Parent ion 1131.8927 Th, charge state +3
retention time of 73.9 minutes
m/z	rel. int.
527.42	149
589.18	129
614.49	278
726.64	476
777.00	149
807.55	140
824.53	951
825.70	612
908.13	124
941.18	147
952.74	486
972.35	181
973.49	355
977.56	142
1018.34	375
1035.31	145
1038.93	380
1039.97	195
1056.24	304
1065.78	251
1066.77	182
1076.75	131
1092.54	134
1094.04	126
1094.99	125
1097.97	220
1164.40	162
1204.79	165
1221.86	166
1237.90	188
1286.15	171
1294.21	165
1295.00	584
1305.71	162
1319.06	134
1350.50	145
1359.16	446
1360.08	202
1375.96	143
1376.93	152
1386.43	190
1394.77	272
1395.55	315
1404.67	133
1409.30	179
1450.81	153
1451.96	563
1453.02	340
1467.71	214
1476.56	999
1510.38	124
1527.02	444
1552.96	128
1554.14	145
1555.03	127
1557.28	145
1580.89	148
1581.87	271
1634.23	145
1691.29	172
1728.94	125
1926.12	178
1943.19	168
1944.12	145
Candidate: no confident match

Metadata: The protease here was trypsin. Fragment m/z values are accurate only to about 0.5.